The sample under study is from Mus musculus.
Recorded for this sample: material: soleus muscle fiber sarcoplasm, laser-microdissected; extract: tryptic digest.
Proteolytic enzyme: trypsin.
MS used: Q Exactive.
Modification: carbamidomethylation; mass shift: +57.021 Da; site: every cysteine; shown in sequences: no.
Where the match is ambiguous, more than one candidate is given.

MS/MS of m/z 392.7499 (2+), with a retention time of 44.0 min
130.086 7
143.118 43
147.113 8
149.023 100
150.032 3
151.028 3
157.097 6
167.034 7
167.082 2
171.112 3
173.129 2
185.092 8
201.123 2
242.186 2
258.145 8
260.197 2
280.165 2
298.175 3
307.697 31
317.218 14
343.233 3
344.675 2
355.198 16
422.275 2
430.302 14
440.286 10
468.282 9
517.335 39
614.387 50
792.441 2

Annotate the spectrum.
147.11 (y1 +K), 260.20 (y2 +I), 317.22 (y3 +G), 430.30 (y4 +L), 517.34 (y5 +S), 614.39 (y6 +P), 307.70 (y6^2+), 171.11 (b2 +GI), 355.20 (b4 +PS), 468.28 (b5 +L), 130.09 (y1-17), 242.19 (y2-18), 143.12 (a2), 440.29 (a5), 157.10 (PS-28 internal), 167.08 (PS-18 internal), 173.13 (SL-28 internal), 185.09 (PS internal), 201.12 (SL internal), 258.15 (SLG internal), 280.17 (IPS-18 internal), 298.18 (IPS internal)

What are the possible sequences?
GIPSLGIK
Probability: 0.99
Alternative assignments: none

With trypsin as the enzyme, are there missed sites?
Missed sites: 0.

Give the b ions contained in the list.
b2, b4 and b5.